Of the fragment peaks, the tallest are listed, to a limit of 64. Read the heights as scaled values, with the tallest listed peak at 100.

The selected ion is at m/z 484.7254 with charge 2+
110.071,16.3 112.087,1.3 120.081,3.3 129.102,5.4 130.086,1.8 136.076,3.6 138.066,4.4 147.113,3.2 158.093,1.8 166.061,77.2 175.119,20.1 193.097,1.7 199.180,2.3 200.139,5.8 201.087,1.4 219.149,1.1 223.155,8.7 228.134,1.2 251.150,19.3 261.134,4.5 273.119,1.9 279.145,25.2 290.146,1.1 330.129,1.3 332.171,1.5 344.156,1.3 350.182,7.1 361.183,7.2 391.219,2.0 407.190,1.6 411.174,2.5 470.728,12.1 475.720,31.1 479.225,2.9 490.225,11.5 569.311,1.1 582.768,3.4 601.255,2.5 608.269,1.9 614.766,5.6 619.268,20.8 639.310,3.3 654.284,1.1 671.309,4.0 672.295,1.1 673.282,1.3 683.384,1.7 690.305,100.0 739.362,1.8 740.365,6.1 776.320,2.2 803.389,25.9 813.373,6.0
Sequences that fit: {"[+27.9949]-HIAEEADR": "good, 85%"}
Modified residues: formylation on the N-terminus
Error: +0.3 ppm
Explained intensity: 81%
Cleavages seen: 7 of 7
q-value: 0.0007
Residues the ladder does not order: none
Identified fragments:
ion	m/z
y1	175.119
y2	290.146
y3	361.183
y4	490.225
y5	619.268
y6	690.305
y7	803.389
b1	166.061
b2	279.145
b3	350.182
b4	479.225
b5	608.269
y1-NH3	158.093
y2-NH3	273.119
y3-NH3	344.156
y5-H2O	601.255
y6-H2O	672.295
y6-NH3	673.282
b2-H2O	261.134
b3-H2O	332.171
b7-H2O	776.320
a1	138.066
a2	251.150
precursor-H2O++	475.720
int. AE	201.087
int. AEE	330.129
H immonium	110.071
R-NH3 immonium	112.087

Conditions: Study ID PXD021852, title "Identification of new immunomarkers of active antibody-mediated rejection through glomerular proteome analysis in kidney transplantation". Sample species: Homo sapiens. Sample details: material: laser-microdissected glomeruli from FFPE kidney allograft biopsy. The enzyme used for digestion was trypsin. The peptides were measured on Orbitrap Fusion Lumos.